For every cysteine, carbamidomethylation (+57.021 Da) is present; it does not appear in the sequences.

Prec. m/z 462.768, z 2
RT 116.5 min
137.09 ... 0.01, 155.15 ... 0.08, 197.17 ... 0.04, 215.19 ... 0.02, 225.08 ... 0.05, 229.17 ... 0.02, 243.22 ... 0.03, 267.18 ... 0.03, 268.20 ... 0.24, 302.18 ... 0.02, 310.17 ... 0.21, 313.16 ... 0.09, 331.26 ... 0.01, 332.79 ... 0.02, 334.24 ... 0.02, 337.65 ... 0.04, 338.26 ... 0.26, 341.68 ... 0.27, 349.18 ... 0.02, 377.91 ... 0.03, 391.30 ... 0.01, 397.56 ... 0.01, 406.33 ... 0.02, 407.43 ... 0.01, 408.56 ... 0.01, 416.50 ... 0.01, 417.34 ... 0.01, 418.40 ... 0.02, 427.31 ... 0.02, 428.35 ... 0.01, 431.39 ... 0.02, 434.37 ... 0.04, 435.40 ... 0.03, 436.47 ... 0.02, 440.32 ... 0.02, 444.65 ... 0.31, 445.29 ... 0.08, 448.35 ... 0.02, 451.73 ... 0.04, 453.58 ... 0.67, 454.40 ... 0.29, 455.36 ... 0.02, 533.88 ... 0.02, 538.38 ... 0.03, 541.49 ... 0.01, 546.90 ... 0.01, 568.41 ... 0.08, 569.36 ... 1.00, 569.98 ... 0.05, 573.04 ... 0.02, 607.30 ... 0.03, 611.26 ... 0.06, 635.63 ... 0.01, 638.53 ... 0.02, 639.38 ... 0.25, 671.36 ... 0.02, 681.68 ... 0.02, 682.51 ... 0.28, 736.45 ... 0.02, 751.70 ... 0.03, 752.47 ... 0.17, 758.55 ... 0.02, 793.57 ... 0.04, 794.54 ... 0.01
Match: ELIDWLK[+8.0142]
Confidence: 0.99
Other contenders: none in contention
Mods: a heavy SILAC label on K7
Theoretical neutral mass: 923.5208 Da
Explained intensity: 61%
Backbone bonds with an ion: 4 of 6
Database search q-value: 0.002
Organism: Staphylococcus aureus
Measured neutral mass: 923.521 Da
Residues whose order the peaks leave open: E1-L2, D4-W5
Matched peaks:
| m/z | ion |
|---|---|
| 569.36 | y4 |
| 453.58 | p-H2O²⁺ |
| 682.51 | y5 |
| 341.68 | y5²⁺ |
| 338.26 | b3-H2O |
| 639.38 | b5-H2O |
| 268.20 | y2 |
| 752.47 | b6-H2O |
| 155.15 | y1 |
| 225.08 | b2-H2O |
| 243.22 | b2 |
| 215.19 | a2 |

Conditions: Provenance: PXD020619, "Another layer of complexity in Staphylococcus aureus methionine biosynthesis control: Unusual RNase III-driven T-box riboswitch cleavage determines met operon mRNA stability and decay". The sample is from Staphylococcus aureus subsp. aureus str. Newman. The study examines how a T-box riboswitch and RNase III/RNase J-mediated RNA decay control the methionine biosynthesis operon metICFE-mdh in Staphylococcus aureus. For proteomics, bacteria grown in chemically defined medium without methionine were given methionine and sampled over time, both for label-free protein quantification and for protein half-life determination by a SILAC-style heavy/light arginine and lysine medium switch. The digesting enzyme was trypsin. Fragmentation method: CID. The fragment scans are low resolution (about ±0.5 m/z).